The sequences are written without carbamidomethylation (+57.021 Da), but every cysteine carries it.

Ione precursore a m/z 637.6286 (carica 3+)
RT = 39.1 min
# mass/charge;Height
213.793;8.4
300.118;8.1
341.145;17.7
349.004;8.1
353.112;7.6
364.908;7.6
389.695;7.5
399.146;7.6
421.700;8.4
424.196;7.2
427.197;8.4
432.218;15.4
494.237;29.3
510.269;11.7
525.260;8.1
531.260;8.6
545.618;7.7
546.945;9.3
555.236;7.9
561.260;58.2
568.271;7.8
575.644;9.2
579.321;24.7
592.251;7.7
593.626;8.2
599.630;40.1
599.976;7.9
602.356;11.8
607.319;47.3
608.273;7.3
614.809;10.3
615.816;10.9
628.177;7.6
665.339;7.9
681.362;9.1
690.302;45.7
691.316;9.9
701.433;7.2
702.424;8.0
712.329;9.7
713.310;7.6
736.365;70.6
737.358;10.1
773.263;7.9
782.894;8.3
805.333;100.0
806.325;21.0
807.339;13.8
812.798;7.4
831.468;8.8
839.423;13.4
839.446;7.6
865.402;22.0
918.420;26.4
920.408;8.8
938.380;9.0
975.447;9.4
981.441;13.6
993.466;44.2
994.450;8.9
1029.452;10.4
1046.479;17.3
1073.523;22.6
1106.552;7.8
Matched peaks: 432.218 y4, 561.260 y5, 690.302 y6, 805.333 y7, 918.420 y8, 1046.479 y9, 494.237 b4, 607.319 b5, 736.365 b6, 865.402 b7, 993.466 b8, 1106.552 b9, 1029.452 y9-NH3, 424.196 b7-H2O²⁺, 975.447 b8-H2O
Proposed peptide: HIQDLEEQLDEEEGAR (prob. 0.99)
Modifications: none; Formula: C78H123N23O33; Calculated monoisotopic mass: 1909.8654 Da; Precursor mass error: -0.7 ppm; Explained intensity: 50%; Organism: Homo sapiens; Measured neutral mass: 1909.864 Da; Order not fixed by the main ion series: H1-D4, E13-R16

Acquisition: Species of origin: Homo sapiens. Recorded for this sample: strain: FreeStyle 293-F; material: cells; treatment: glucagon (1-29); dose: 1 µM; time: 10 min. Digested with trypsin.